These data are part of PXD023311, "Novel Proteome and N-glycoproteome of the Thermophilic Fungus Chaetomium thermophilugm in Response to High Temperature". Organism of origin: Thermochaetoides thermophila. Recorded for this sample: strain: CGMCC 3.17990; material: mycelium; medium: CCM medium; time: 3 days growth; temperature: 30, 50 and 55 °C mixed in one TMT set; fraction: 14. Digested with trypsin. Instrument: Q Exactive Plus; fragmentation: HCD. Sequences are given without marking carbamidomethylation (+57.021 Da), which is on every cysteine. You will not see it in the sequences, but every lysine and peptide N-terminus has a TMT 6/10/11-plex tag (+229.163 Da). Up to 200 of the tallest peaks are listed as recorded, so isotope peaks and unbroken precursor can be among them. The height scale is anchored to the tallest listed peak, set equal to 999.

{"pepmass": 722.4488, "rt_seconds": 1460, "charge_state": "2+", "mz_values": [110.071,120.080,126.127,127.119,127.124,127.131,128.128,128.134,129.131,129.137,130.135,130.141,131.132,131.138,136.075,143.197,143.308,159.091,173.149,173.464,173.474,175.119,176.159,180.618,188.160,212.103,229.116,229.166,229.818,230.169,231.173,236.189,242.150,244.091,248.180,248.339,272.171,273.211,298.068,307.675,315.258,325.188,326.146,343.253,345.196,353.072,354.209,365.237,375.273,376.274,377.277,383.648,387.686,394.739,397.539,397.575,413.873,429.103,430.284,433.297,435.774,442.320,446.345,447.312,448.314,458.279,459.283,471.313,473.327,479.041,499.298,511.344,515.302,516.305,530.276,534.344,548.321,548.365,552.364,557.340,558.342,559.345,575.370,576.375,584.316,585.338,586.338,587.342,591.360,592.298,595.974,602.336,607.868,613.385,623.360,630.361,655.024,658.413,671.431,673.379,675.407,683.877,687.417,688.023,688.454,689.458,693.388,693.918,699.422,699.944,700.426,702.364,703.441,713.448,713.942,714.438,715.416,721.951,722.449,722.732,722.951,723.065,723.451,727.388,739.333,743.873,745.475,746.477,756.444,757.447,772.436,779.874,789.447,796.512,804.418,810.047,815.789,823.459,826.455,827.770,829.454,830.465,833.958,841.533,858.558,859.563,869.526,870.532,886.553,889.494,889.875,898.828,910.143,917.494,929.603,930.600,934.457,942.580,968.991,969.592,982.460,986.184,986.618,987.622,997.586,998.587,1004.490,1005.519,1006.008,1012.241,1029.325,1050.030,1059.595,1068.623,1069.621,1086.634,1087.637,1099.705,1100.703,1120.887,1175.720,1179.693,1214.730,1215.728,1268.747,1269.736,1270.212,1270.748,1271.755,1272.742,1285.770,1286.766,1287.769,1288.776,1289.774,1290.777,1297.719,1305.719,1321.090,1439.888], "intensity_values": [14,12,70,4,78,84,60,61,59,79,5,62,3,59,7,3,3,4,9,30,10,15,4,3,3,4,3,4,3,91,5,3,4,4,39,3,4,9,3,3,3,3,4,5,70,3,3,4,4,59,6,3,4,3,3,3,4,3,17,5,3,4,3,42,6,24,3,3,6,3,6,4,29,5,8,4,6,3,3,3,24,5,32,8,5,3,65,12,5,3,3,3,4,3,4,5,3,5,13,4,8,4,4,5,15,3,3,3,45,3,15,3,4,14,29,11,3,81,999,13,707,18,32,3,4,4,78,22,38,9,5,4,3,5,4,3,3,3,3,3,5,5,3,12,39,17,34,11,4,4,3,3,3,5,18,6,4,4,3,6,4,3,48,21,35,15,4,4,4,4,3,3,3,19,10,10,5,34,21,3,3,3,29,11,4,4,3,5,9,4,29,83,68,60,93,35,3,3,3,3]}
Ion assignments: [(376.274, "y1 +K"), (447.312, "y2 +A"), (575.370, "y3 +Q"), (688.454, "y4 +L"), (745.475, "y5 +G"), (858.558, "y6 +L"), (929.603, "y7 +A"), (986.618, "y8 +G"), (1099.705, "y9 +L"), (345.196, "b1 +D"), (458.279, "b2 +L"), (515.302, "b3 +G"), (586.338, "b4 +A"), (699.422, "b5 +L"), (756.444, "b6 +G"), (869.526, "b7 +L"), (997.586, "b8 +Q"), (1068.623, "b9 +A"), (558.342, "y3-NH3"), (671.431, "y4-NH3"), (841.533, "y6-NH3"), (969.592, "y8-NH3"), (430.284, "a2"), (713.448, "prec-H2O²⁺"), (713.942, "prec-NH3²⁺"), (722.449, "prec²⁺"), (242.150, "internal-LQ"), (230.169, "cleaved tag"), (126.127, "reporter"), (127.119, "reporter"), (127.124, "reporter"), (127.131, "reporter"), (128.128, "reporter"), (128.134, "reporter"), (129.131, "reporter"), (129.137, "reporter"), (130.135, "reporter"), (130.141, "reporter"), (131.132, "reporter"), (131.138, "reporter"), (231.173, "cleaved tag M+1"), (377.277, "y1 M+1"), (448.314, "y2 M+1"), (459.283, "b2 M+1"), (516.305, "b3 M+1"), (559.345, "y3-NH3 M+1"), (576.375, "y3 M+1"), (587.342, "b4 M+1"), (689.458, "y4 M+1"), (700.426, "b5 M+1"), (714.438, "prec-NH3²⁺ M+1"), (722.951, "prec²⁺ M+1"), (723.451, "prec²⁺ M+2"), (746.477, "y5 M+1"), (757.447, "b6 M+1"), (859.563, "y6 M+1"), (870.532, "b7 M+1"), (930.600, "y7 M+1"), (987.622, "y8 M+1"), (998.587, "b8 M+1"), (1069.621, "b9 M+1"), (1100.703, "y9 M+1")]
ID: DLGALGLQAK
Probability: 99%
Modified residues: only the fixed ones
Elemental formula: C59[13C]8H116N14[15N]2O18
Calculated mass: 1442.8863 Da
Precursor error: -2.2 ppm
Intensity explained: 76%
Species: Chaetomium thermophilum
Neutral mass: 1442.883 Da